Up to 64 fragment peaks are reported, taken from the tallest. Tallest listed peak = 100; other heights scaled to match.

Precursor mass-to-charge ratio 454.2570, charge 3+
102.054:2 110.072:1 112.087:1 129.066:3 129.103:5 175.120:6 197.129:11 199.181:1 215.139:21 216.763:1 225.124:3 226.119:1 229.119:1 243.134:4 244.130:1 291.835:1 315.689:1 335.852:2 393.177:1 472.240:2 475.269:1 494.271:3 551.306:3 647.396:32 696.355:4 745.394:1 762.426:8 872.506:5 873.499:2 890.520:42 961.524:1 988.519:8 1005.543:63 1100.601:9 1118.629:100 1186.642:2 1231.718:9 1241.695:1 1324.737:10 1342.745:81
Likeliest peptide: EIIDKDSKTRR, probability 0.99
Molecular formula: C56H101N19O20
Theoretical neutral mass: 1359.7470 Da
Mass error: +1.6 ppm
Explained intensity: 72%
Cleavages seen: 7 of 10
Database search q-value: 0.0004
Organism: Homo sapiens
Measured neutral mass: 1359.749 Da
Order not fixed by the main ion series: S7-R10
Ion assignments:
y1: 175.120
y5: 647.396
y6: 762.426
y7: 890.520
y8: 1005.543
y8^3+: 335.852
y9: 1118.629
y10: 1231.718
b2: 243.134
b10: 1186.642
y5-NH3^2+: 315.689
y6-NH3: 745.394
y7-H2O: 872.506
y7-NH3: 873.499
y8-NH3: 988.519
y8-H2O^2+: 494.271
y9-NH3^2+: 551.306
b2-H2O: 225.124
b6-H2O: 696.355
a1: 102.054
a2: 215.139
int(ID): 229.119
int(DK): 244.130
int(IDKD): 472.240
Imm-R-NH3: 112.087

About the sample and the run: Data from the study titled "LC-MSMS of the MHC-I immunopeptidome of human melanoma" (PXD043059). This one is from Homo sapiens. Sample details: extract: MHC class I immunoprecipitated peptides. Proteolytic digestion was not part of the sample preparation. Instrument = orbitrap.